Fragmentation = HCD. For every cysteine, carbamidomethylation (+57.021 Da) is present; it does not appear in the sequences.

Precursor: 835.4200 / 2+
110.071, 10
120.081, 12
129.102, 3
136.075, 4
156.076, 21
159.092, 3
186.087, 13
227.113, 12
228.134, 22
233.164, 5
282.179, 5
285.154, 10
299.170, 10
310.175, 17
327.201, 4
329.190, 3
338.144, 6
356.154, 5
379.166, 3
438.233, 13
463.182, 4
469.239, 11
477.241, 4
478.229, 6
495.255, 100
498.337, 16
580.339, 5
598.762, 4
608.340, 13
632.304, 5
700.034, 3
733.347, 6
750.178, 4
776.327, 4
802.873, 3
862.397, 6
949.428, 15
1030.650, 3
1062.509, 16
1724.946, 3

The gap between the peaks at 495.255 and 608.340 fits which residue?
The separation is 113.085, consistent with leucine or isoleucine (L/I) at residue mass 113.084.

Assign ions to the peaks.
156.076 y1+ +H | 227.113 y2+ +A | 356.154 y3+ +E | 469.239 y4+ +L | 632.304 y5+ +Y | 733.347 y6+ +T | 862.397 y7+ +E | 949.428 y8+ +S | 1062.509 y9+ +L | 310.175 b3+ +(pyro)-QVV | 438.233 b4+ +Q | 495.255 b5+ +G | 608.340 b6+ +L | 338.144 y3-H2O+ | 477.241 b5-H2O+ | 478.229 b5-NH3+ | 282.179 a3+ | 186.087 int. QG | 228.134 int. VQ | 285.154 int. VQG | 299.170 int. QGL | 327.201 int. VVQ | 110.071 imm. H | 136.075 imm. Y

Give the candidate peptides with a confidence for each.
(pyro)-QVVQGLLSETYLEAH 0.99

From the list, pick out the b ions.
b3, b4, b5 and b6.

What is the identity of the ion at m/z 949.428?
The m/z 949.428 peak is y8+, meaning the last 8 residues (SETYLEAH), charge 1+.